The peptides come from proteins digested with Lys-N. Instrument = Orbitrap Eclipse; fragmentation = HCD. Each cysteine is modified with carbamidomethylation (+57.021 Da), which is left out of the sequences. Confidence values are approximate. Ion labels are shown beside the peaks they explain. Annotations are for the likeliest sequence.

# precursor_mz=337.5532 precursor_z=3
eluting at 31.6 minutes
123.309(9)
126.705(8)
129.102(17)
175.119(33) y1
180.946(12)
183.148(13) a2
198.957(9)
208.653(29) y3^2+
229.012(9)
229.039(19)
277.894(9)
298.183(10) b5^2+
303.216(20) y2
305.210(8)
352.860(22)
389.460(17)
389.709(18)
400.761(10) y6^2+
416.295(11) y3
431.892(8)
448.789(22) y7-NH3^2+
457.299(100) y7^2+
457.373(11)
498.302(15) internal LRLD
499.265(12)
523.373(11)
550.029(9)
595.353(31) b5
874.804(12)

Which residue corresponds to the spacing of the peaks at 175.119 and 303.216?
The peaks are 128.097 apart, matching lysine (K) with residue mass 128.095.

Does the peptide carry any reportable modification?
Negative.

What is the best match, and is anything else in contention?
PLRLDIKR
Conf.: firm, 99%

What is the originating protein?
Coatomer subunit beta' (COPB2, P35606), residues 2 to 9.

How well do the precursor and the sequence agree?
The computed m/z is 337.5538; the error is therefore -1.9 ppm.

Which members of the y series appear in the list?
y1, y2, y3, y6 and y7.

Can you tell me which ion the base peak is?
Assignment for m/z 457.299: y7^2+, i.e. the last 7 residues (LRLDIKR), charge 2+.